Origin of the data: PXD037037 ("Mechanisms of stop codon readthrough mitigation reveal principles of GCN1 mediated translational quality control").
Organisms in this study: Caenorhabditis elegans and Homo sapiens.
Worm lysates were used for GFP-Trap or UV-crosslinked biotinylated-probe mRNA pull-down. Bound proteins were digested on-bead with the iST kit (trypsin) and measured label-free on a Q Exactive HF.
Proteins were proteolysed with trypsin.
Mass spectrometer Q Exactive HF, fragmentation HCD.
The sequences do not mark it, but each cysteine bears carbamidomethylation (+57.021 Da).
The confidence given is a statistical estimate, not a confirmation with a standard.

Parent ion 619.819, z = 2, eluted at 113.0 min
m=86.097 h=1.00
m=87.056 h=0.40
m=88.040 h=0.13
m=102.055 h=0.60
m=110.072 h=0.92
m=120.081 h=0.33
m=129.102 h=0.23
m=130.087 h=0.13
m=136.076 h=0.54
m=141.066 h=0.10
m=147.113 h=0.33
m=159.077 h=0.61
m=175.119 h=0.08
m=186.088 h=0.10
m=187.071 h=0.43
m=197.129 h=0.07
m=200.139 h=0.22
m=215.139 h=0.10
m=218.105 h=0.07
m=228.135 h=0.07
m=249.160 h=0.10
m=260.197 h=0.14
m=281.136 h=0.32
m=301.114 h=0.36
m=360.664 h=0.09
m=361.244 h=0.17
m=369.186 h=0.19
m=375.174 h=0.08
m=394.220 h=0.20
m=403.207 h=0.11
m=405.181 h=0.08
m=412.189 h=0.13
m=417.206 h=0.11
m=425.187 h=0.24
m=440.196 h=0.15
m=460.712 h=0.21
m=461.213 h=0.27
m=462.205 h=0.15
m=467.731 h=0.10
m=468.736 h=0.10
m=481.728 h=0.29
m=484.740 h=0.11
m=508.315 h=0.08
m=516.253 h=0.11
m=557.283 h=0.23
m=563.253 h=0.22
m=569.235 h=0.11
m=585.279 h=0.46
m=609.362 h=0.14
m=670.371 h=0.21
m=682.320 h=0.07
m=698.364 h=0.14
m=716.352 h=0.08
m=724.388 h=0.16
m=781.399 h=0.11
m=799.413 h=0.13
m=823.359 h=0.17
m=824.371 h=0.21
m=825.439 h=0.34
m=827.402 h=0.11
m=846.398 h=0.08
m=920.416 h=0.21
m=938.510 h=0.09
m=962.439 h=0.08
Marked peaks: y1 +K 147.113; y2 +L 260.197; y3 +T 361.244; y4 +F 508.315; y5 +T 609.362; y6 +D 724.388; y7 +T 825.439; b2 +DA 187.071; b3 +N 301.114; y1-H2O 129.102; y1-NH3 130.087; a1 88.040; a2 159.077; immonium L/I 86.097; immonium N 87.056; immonium F 120.081
Candidate: DANLTDTFTLK (firm, 99%)
Theoretical neutral mass: 1237.6190 Da
Explained intensity: 36%
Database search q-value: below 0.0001
Source protein: Piezo-type mechanosensitive ion channel component 1 (pezo-1, A0A061ACU2)
Position in protein: 1735-1745
Species: Caenorhabditis elegans
Observed mass: 1237.623 Da